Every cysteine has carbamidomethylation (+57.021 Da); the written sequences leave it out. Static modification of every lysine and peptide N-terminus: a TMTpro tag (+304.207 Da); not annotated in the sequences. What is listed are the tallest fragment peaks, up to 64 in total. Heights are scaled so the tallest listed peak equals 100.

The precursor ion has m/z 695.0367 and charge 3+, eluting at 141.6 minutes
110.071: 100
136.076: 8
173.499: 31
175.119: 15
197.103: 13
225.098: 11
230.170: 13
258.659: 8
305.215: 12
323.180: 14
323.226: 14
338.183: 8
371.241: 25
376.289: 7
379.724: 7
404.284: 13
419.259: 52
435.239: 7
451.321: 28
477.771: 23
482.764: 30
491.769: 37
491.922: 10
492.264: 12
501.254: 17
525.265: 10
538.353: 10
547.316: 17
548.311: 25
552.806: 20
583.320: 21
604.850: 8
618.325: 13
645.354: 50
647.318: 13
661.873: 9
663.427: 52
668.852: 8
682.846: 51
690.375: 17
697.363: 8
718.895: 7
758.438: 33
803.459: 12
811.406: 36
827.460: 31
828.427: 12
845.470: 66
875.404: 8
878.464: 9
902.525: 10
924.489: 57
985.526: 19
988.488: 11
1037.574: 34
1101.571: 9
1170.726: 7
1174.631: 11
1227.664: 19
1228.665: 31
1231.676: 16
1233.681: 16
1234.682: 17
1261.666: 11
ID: NPEISHLLNNPDIM[Oxidation]R
Match confidence: secure
Next best: -
Mods: oxidation on M14
Molecular formula: C83[13C]7H148N24[15N]2O28S
Monoisotopic mass: 2082.0853 Da
Precursor mass error: +1.4 ppm
Backbone bonds with an ion: 11 of 14
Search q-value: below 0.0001
Species: Mus musculus
Neutral mass: 2082.088 Da
Ion assignments:
110.07: immonium H
175.12: y1
305.22: whole tag
338.18: internal-ISH
371.24: y3-CH4SO
419.26: b1
435.24: y3
482.76: b6-H2O 2+
491.77: b6 2+
548.31: b7 2+
583.32: y5-CH4SO
604.85: b8 2+
645.35: b3
647.32: y5
661.87: b9 2+
697.36: y6-CH4SO
718.90: b10 2+
758.44: b4
811.41: y7-CH4SO
827.46: b5-H2O
845.47: b5
875.40: y7
924.49: y8-CH4SO
988.49: y8
1037.57: y9-CH4SO
1101.57: y9
1174.63: y10-CH4SO
1261.67: y11-CH4SO

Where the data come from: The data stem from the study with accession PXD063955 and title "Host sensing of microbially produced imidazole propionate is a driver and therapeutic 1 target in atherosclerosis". Source species: Mus musculus. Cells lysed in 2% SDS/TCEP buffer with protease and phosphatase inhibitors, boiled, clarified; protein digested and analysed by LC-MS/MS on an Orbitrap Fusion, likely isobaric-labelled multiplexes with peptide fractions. Proteolysis: trypsin. The measurements used Orbitrap Fusion as the mass spectrometer and HCD for fragmentation.